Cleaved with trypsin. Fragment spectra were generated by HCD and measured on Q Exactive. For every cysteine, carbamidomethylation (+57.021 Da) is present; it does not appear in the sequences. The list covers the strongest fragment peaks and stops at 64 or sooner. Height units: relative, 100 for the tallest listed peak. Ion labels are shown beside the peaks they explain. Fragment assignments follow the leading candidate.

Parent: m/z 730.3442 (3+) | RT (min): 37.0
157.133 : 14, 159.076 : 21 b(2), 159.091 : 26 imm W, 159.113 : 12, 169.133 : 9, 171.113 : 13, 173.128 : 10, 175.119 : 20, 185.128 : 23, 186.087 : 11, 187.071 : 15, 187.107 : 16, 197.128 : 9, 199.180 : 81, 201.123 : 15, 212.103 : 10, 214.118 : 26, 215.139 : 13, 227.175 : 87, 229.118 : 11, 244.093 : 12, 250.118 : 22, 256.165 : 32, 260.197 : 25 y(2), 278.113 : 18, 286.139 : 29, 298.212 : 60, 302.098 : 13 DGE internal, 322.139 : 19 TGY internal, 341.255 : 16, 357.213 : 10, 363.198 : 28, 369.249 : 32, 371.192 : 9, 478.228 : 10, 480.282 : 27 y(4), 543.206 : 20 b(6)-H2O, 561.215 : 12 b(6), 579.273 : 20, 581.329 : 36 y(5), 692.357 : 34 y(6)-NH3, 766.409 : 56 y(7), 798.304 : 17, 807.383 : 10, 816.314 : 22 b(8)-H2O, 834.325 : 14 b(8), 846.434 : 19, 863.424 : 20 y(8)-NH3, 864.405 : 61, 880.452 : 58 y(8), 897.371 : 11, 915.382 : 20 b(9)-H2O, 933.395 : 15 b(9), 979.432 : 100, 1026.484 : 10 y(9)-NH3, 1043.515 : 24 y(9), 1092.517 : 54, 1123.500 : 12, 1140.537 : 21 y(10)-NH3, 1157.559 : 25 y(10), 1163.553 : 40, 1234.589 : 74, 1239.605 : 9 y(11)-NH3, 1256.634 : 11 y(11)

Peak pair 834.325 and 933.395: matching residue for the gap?
The two peaks differ by 99.070; this matches valine (V), residue mass 99.068.

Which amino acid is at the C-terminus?
Lysine (K).

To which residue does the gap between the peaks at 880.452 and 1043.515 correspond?
It works out to 163.063, which fits tyrosine (Y) (residue mass 163.063).

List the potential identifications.
TGTDGEWSVVNYNGQTGYIK, 99%
Looks chimeric with: ILAALDGDITDSTR (2+), giving y(1) 175.119, b(2) 227.175, b(3) 298.212, y(3) 363.198, b(4) 369.249, y(4) 478.228, y(5) 579.273, y(7) 807.383, y(8) 864.405, y(9) 979.432, y(10) 1092.517, y(11) 1163.553, y(12) 1234.589